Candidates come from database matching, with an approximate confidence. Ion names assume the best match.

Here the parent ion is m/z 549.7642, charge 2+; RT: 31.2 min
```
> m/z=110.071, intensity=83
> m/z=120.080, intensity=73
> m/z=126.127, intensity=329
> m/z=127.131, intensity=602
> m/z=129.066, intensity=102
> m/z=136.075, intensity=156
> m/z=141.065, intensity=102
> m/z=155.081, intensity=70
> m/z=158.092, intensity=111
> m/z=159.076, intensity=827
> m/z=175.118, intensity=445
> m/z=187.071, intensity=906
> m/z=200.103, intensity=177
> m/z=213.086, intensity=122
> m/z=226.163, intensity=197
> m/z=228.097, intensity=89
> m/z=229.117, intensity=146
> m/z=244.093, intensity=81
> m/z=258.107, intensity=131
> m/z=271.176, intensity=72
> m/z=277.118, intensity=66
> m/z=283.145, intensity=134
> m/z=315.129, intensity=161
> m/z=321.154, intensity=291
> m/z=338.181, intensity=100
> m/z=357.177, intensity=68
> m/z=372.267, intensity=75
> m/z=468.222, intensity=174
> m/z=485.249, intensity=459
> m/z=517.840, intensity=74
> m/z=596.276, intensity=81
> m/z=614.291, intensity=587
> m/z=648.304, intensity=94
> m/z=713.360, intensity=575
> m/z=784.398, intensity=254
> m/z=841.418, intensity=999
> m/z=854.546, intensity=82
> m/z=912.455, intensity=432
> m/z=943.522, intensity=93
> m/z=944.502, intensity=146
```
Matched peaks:
841.418,y7
187.071,b2
159.076,a2
614.291,y4
713.360,y5
485.249,y3
175.118,y1
912.455,y8
321.154,y2-17
784.398,y6
200.103,internal AAG
468.222,y3-17
315.129,b4
136.075,immonium Y
229.117,internal VE
258.107,b3
158.092,y1-17
129.066,internal AG
338.181,y2
120.080,immonium F
357.177,internal GAVE
277.118,internal EF
Sequence: DAAGAVEFYR 99%
Modifications: none
Error: -0.3 ppm
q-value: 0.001
Protein match: VOC family protein (KCV87_14395, A0AA45LCA1)
Protein positions: 147-156
Taxon: Actinosynnema pretiosum
Precursor neutral mass: 1097.514 Da
Order taken from the database: D1-A2

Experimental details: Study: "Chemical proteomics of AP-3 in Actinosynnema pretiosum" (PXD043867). Source species: Actinosynnema pretiosum. Sample details: strain: ATCC 31280; material: mycelium cell lysate; genotype: wild type; extract: photoaffinity probe pull-down, streptavidin enrichment; tmt mix: dead-YNE control probe (126) and QG-YNE AP-3 probe (127). Proteins were digested with trypsin. The instrument was Orbitrap Fusion Lumos, and the fragmentation method was HCD.